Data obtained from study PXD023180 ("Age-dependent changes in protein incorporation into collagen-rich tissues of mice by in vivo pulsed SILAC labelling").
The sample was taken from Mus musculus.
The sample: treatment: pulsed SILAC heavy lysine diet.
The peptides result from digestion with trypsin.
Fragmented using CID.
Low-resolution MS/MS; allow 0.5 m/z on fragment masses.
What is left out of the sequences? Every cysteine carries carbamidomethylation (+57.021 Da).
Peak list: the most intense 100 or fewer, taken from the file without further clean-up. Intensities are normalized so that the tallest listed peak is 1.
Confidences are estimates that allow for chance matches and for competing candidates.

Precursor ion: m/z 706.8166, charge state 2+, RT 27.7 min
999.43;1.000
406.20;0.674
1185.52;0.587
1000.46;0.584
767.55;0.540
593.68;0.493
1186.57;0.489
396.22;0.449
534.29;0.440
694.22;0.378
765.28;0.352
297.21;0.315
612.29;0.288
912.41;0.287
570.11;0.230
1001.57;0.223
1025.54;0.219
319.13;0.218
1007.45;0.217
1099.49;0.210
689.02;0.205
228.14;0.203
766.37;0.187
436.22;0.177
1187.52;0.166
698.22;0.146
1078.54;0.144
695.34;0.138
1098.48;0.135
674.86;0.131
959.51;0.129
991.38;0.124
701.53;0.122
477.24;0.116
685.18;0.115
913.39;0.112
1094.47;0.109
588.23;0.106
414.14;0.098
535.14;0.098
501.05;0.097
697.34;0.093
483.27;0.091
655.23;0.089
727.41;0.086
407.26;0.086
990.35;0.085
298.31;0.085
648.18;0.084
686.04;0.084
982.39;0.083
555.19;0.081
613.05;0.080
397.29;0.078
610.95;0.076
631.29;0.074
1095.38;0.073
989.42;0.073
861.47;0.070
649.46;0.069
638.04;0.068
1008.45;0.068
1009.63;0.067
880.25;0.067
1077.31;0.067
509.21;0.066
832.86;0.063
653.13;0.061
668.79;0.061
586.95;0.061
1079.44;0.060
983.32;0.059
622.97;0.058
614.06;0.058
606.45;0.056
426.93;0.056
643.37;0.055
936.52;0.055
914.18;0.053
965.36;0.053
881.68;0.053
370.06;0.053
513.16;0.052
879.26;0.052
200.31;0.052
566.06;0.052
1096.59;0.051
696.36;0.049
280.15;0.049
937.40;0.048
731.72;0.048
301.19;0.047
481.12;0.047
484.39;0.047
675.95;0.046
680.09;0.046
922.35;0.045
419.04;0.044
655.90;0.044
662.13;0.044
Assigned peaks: {"999.43": "y(10)", "406.20": "y(4)", "1185.52": "y(12)", "1000.46": "y(10) 13C", "593.68": "y(12) 2+", "1186.57": "y(12) 13C", "396.22": "b(4)-H2O", "534.29": "y(6)", "694.22": "y(7)", "765.28": "y(8)", "297.21": "b(3)-H2O", "912.41": "y(9)", "319.13": "y(3)", "1007.45": "b(10)", "228.14": "b(2)", "766.37": "y(8) 13C", "695.34": "y(7) 13C", "1098.48": "y(11)", "477.24": "y(5)", "913.39": "y(9) 13C", "1094.47": "b(11)", "414.14": "b(4)", "535.14": "y(6) 13C", "483.27": "b(5)-H2O", "407.26": "y(4) 13C", "990.35": "b(10)-NH3", "648.18": "b(6)", "982.39": "y(10)-NH3", "631.29": "b(6)-NH3", "1095.38": "b(11) 13C", "989.42": "b(10)-H2O", "1008.45": "b(10) 13C", "983.32": "y(10)-NH3 13C", "936.52": "b(9)", "879.26": "b(8)", "301.19": "y(3)-H2O"}
Best candidate: NISVSM[Oxidation]ACGASSGR - very high
Formula: C53H93N19O22S2; Matched intensity: 58%; Protein match: Keratin, type II cytoskeletal 79 (Krt79, Q8VED5); Organism: Mus musculus; Observed mass: 1411.619 Da